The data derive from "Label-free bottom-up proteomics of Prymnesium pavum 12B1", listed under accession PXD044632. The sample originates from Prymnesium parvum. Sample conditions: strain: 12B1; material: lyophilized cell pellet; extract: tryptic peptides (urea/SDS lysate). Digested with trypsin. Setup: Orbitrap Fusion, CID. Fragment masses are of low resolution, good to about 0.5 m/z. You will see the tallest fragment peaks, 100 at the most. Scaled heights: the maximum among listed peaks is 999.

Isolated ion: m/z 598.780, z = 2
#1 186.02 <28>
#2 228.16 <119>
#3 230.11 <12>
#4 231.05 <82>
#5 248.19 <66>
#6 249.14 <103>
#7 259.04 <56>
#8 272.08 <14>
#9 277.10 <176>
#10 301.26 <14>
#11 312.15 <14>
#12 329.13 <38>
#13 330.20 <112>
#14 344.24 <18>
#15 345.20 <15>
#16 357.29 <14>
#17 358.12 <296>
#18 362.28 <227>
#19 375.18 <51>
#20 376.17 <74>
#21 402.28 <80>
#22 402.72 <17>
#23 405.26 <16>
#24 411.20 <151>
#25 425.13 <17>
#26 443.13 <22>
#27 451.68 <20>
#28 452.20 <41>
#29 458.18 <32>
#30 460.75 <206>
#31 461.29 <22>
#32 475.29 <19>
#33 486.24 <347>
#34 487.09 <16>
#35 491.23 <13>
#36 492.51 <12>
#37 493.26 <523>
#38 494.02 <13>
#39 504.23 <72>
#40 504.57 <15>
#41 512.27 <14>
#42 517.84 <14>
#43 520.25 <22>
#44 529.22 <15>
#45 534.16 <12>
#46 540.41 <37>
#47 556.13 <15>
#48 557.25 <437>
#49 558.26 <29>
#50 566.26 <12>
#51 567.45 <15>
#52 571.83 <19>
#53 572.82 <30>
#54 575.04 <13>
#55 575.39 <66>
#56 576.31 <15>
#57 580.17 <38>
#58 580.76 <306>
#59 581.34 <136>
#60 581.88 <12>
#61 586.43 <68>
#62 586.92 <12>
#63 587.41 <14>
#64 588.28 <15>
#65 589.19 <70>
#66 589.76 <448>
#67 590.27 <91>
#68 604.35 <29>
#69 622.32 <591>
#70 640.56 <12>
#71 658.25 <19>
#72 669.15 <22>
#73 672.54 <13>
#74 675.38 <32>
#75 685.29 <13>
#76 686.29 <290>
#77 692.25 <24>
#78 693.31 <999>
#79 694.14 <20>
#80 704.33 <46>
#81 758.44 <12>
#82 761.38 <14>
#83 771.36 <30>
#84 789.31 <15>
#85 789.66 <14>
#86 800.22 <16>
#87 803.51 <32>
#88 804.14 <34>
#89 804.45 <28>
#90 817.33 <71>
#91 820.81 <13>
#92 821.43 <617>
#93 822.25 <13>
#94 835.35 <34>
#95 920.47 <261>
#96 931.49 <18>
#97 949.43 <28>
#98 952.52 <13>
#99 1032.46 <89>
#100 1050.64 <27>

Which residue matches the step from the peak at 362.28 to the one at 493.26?
Subtraction gives 130.98, which matches the residue mass of methionine (M) (131.04).

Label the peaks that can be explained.
248.19,y2 +TK
362.28,y3 +N
493.26,y4 +M
622.32,y5 +E
693.31,y6 +A
821.43,y7 +Q
411.20,y7(2+)
920.47,y8 +V
460.75,y8(2+)
277.10,b2 +EF
376.17,b3 +V
504.23,b4 +Q
575.39,b5 +A
704.33,b6 +E
835.35,b7 +M
949.43,b8 +N
231.05,y2-NH3
604.35,y5-H2O
675.38,y6-H2O
402.28,y7-H2O(2+)
259.04,b2-H2O
358.12,b3-H2O
486.24,b4-H2O
557.25,b5-H2O
686.29,b6-H2O
817.33,b7-H2O
1032.46,b9-H2O
249.14,a2
589.76,p-H2O(2+)
487.09,b4-H2O isotope
576.31,b5 isotope
694.14,y6 isotope
822.25,y7 isotope

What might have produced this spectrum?
* EFVQAEMNTK, probability 99%

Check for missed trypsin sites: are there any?
There are none.

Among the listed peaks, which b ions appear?
b2, b3, b4, b5, b6, b7 and b8.